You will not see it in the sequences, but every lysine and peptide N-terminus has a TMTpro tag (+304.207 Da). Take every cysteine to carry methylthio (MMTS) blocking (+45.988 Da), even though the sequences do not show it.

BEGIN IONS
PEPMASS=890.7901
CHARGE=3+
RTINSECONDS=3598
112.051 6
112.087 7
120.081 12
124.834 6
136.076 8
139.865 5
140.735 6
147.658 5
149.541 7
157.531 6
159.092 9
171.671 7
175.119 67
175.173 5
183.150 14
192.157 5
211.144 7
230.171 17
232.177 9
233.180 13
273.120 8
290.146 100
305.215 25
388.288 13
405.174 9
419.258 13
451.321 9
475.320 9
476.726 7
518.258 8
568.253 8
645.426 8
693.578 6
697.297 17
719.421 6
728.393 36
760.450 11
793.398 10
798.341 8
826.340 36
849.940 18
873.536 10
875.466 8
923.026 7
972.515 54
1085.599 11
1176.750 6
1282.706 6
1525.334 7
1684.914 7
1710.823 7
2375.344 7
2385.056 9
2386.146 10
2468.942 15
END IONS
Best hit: NCEEPTEKLPFPIIDDR - very high
Chemical formula: C105[13C]14H190N24[15N]4O36S2 | Error: -7.7 ppm | Intensity explained: 67% | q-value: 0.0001 | Taxon: Homo sapiens | Peptide ends: one end was not made by the enzyme | Residues the ladder does not order: P5-K8, P12-I13
Fragment ions:
y1+ 175.12
y2+ 290.15
y3+ 405.17
y4+ 518.26
y6+ 728.39
y7+ 875.47
y8+ 972.52
y9+ 1085.60
y13++ 923.03
b1+ 419.26
b2+ 568.25
b3+ 697.30
b4+ 826.34
b8++ 793.40
b9++ 849.94
y2-NH3+ 273.12
a4+ 798.34
int(LP-CO) 183.15
int(LP) 211.14
int(PTEK) 760.45
int(PTEKL) 873.54
imm(R-NH3) 112.09
imm(F) 120.08
tag ion 305.22

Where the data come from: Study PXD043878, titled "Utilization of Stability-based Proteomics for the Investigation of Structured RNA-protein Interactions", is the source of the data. organism=Homo sapiens. Sample details: strain: LNCaP; material: nuclear lysate. The digestion used trypsin. Fragmentation by HCD; spectra measured on Orbitrap Exploris 480.